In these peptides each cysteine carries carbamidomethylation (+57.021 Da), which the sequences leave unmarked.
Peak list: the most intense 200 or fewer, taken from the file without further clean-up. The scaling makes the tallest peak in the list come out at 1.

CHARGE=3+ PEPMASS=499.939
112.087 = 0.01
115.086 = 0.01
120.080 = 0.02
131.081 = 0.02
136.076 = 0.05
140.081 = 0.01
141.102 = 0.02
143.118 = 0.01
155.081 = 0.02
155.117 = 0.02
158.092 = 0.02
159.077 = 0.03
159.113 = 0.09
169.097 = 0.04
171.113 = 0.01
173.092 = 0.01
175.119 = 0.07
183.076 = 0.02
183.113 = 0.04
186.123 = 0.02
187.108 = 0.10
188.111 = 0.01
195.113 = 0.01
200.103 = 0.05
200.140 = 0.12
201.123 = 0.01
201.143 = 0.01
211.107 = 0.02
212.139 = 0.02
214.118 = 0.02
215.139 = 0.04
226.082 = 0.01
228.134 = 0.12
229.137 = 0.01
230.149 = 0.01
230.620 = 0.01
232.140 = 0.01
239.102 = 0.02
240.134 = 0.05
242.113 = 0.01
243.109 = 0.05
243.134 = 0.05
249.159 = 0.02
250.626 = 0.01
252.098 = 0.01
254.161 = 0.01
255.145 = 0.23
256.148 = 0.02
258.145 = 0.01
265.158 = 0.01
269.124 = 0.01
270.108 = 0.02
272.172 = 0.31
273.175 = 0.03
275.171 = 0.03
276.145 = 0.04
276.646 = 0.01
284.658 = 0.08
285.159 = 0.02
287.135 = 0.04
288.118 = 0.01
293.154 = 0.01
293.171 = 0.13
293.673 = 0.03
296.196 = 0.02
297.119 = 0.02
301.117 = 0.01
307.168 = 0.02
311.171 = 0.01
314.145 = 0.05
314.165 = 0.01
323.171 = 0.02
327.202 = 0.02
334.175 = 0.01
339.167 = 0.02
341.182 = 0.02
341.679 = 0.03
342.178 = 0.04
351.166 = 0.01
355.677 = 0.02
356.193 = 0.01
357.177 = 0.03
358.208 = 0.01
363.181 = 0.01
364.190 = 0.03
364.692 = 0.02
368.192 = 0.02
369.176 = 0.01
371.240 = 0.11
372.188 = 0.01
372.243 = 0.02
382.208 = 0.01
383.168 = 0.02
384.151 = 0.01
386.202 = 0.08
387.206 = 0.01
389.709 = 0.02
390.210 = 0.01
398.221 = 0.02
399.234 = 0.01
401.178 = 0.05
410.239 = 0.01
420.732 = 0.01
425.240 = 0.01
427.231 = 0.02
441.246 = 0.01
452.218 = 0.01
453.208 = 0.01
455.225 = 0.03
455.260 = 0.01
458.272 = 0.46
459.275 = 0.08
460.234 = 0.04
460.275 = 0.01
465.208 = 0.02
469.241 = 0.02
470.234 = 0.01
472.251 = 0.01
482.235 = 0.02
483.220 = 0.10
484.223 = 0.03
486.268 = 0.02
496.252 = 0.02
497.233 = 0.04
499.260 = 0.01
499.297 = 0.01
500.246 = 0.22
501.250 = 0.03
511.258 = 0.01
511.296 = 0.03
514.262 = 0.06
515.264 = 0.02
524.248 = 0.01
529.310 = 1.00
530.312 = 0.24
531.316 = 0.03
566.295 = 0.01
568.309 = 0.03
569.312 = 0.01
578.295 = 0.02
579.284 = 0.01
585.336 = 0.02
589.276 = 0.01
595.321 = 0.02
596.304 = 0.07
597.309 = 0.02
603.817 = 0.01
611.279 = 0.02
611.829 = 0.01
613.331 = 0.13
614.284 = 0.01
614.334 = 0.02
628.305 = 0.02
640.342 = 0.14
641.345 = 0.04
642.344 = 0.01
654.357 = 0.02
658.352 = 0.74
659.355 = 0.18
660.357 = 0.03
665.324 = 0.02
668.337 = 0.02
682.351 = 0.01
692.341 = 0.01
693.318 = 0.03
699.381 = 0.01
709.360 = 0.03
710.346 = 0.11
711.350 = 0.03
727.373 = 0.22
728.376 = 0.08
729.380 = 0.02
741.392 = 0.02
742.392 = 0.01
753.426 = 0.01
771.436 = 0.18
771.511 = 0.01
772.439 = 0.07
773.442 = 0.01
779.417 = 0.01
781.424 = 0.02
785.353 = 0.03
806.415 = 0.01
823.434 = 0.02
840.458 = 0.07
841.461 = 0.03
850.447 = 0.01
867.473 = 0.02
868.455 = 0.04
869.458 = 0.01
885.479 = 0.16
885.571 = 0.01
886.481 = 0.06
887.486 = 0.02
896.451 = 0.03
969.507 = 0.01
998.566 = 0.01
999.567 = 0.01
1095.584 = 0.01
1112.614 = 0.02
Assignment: VSAQNINIEASVPR
Assignment confidence: 0.99
Lower-ranked matches: nothing close
Formula: C63H108N20O22
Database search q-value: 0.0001
From protein: Phycobilisome rod-core linker polypeptide CpcG (cpcG, P73093)
Taxon: Synechocystis sp.
Precursor neutral mass: 1496.795 Da
Ion assignments: 529.310 (y5), 658.352 (y6), 458.272 (y4), 272.172 (y2), 530.312 (y5 M+1), 255.145 (y2-NH3), 727.373 (b7), 659.355 (y6 M+1), 771.436 (y7), 885.479 (y8), 640.342 (y6-H2O), 613.331 (b6), 200.140 (internal NI-CO), 228.134 (internal NI), 710.346 (b7-NH3), 371.240 (y3), 187.108 (b2), 483.220 (b5-NH3), 159.113 (a2), 459.275 (y4 M+1), 386.202 (b4), 728.376 (b7 M+1), 175.119 (y1), 772.439 (y7 M+1), 840.458 (b8), 596.304 (b6-NH3), 886.481 (y8 M+1), 401.178 (internal SAQN), 240.134 (b3-H2O), 200.103 (internal AQ), 314.145 (internal AQN), 243.134 (internal IE), 243.109 (internal QN), 169.097 (b2-H2O), 342.178 (internal NIN), 287.135 (internal SAQ), 215.139 (internal IE-CO), 641.345 (y6-H2O M+1), 868.455 (y8-NH3), 159.077 (internal SA), 273.175 (y2 M+1), 511.296 (y5-H2O), 711.350 (b7-NH3 M+1), 484.223 (b5-NH3 M+1), 660.357 (y6 M+2), 841.461 (b8 M+1), 709.360 (b7-H2O), 531.316 (y5 M+2), 357.177 (internal NIE), 614.334 (b6 M+1), 595.321 (b6-H2O), 823.434 (b8-NH3), 1112.614 (y10), 585.336 (a6), 887.486 (y8 M+2), 270.108 (internal EAS-H2O), 131.081 (internal SA-CO), 482.235 (b5-H2O), 256.148 (y2-NH3 M+1), 339.167 (internal NIE-H2O), 729.380 (b7 M+2), 158.092 (y1-NH3), 597.309 (b6-NH3 M+1), 186.123 (y3++), 867.473 (y8-H2O), 427.231 (internal AQNI), 368.192 (b4-H2O), 372.243 (y3 M+1), 369.176 (b4-NH3), 265.158 (y5++), 258.145 (b3), 455.260 (internal NINI), 188.111 (b2 M+1), 998.566 (y9), 358.208 (a4), 230.149 (a3), 699.381 (a7), 753.426 (y7-H2O), 441.246 (y4-NH3), 254.161 (y2-H2O), 470.234 (internal QNIN), 460.275 (y4 M+2), 1095.584 (y10-NH3), 112.087 (immonium R-NH3), 269.124 (internal SAQ-H2O), 288.118 (internal EAS), 773.442 (y7 M+2), 201.143 (internal NI-CO M+1), 869.458 (y8-NH3 M+1), 999.567 (y9 M+1), 611.829 (y11-H2O++), 642.344 (y6-H2O M+2), 356.193 (internal QNI), 969.507 (b9), 387.206 (b4 M+1), 229.137 (internal NI M+1)

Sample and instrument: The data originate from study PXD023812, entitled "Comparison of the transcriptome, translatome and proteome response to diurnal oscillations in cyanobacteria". The sample was prepared from Synechocystis sp. PCC 6803 substr. GT-I. Bead-beating lysis in 8 M urea/TEAB, DTT/CAA reduction-alkylation, Lys-C then trypsin digestion, C18 Sep-Pak cleanup; nanoLC on 50 cm C18 column, 90 min gradient, Q Exactive HF data-dependent Top 8 acquisition. Experimental condition: strain: PCC 6803 substrain GT-I; material: cells; medium: BG-11; setting: turbidostat photobioreactor, artificial day-night light regime, 7% CO2. Protease for the digest: trypsin. Spectra were acquired by HCD fragmentation; the instrument was Q Exactive HF.